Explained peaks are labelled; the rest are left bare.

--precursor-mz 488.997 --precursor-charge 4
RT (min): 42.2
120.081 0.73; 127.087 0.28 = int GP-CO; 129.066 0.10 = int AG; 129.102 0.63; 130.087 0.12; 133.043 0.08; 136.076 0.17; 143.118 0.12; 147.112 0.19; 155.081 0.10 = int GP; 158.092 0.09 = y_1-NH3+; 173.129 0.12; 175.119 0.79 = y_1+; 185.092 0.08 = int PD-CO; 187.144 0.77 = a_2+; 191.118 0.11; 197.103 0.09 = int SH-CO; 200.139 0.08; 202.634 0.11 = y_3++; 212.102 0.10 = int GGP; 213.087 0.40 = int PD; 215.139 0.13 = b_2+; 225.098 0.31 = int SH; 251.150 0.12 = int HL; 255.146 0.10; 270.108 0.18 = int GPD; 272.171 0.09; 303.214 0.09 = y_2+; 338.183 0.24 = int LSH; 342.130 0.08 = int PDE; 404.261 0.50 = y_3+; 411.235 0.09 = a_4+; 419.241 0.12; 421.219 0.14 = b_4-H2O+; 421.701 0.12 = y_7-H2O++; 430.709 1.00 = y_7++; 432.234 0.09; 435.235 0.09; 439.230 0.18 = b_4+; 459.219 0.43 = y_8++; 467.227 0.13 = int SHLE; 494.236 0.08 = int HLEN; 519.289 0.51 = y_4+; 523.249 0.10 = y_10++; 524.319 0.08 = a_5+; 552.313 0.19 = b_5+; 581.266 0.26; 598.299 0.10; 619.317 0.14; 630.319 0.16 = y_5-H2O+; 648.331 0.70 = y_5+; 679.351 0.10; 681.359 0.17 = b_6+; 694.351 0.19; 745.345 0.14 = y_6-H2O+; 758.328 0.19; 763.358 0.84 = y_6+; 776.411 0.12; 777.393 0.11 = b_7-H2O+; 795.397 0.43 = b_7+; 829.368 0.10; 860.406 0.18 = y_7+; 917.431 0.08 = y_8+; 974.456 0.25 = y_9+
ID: TLSHLENLAGGPDEDTKR [0.99]
PTMs: none; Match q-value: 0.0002; Taxon: Treponema denticola
Likely also present: FAC[Carbamidomethyl]YYPR (2+, m/z 488.72): y_2+ at 272.171; y_3+ at 435.235; y_4+ at 598.299; y_5+ at 758.328; y_6+ at 829.368

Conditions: Sample: Treponema denticola ATCC 35405. The sample: strain: ATCC 35405. Protease used: trypsin. Data acquired on Q Exactive.